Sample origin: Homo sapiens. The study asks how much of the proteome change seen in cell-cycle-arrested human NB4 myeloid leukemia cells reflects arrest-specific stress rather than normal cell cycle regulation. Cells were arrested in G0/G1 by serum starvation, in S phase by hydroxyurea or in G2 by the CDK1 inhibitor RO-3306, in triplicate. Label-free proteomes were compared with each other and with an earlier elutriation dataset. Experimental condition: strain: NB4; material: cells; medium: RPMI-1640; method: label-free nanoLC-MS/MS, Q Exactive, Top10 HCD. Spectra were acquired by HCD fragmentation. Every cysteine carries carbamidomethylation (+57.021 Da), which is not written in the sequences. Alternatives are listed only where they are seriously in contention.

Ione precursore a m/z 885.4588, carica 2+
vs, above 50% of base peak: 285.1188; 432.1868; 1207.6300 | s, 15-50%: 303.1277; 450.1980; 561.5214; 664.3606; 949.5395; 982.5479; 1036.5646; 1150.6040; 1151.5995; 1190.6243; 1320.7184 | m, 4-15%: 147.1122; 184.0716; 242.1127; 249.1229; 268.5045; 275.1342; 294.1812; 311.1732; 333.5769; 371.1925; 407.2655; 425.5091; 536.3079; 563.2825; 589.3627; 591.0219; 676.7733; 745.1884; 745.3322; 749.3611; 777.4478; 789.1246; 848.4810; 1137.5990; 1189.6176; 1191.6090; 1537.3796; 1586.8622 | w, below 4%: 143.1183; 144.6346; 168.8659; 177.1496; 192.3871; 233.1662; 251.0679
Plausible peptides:
- (+43.01)-SATFIGNSTAIQELFK, probability 99%
Modifications: carbamylation on the N-terminus
Calculated mass: 1768.8996 Da
Error: +2.0 ppm
Explained intensity: 76%
Backbone bonds with an ion: 13 of 15
Measured neutral mass: 1768.903 Da
Stretches of unproven order: S1-T3
Assignments:
147.11 → y1 +K
294.18 → y2 +F
407.27 → y3 +L
536.31 → y4 +E
664.36 → y5 +Q
777.45 → y6 +I
848.48 → y7 +A
949.54 → y8 +T
1036.56 → y9 +S
1150.60 → y10 +N
1207.63 → y11 +G
1320.72 → y12 +I
303.13 → b3 +(+43.01)-SAT
450.20 → b4 +F
563.28 → b5 +I
1189.62 → y11-H2O
184.07 → b2-H2O
285.12 → b3-H2O
432.19 → b4-H2O
275.13 → a3
249.12 → int TF
371.19 → int IQE
1151.60 → y10 13C